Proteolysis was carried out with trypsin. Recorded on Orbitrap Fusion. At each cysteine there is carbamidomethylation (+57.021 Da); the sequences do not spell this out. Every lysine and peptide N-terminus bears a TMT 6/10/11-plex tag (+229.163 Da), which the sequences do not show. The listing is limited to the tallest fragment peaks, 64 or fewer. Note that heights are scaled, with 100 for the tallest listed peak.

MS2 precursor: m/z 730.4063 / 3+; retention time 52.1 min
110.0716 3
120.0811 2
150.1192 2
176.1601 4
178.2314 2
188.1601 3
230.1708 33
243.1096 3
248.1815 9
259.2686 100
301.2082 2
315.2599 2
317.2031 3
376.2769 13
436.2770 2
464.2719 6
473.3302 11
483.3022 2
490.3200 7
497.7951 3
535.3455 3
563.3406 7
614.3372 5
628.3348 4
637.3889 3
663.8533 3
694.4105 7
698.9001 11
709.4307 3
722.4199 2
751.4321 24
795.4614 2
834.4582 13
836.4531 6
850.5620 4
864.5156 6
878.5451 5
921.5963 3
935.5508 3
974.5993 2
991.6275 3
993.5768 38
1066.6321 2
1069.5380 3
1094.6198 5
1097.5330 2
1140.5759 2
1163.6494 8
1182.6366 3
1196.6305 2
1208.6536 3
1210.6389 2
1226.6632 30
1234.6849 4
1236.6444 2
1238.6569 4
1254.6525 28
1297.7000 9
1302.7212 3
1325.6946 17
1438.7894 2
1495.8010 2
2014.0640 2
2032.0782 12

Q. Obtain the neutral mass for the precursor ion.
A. The neutral mass is 2188.197 Da, from (m/z − 1.00728) × 3.

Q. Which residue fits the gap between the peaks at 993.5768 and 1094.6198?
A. They sit 101.0430 apart, and that matches threonine (T) (residue mass 101.0477).

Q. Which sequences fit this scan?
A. AKGYDTCAIGGFNK
Confidence: 99%

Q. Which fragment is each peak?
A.
  376.2769 y1
  490.3200 y2
  637.3889 y3
  694.4105 y4
  751.4321 y5
  864.5156 y6
  935.5508 y7
  1196.6305 y9
  301.2082 b1
  878.5451 b4
  993.5768 b5
  1094.6198 b6
  1254.6525 b7
  1325.6946 b8
  1438.7894 b9
  1495.8010 b10
  1236.6444 b7-H2O
  850.5620 a4
  1066.6321 a6
  1226.6632 a7
  1297.7000 a8
  120.0811 immonium F
  230.1708 tag ion

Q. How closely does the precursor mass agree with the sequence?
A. The calculated m/z comes out at 730.4046, for an error of +2.4 ppm.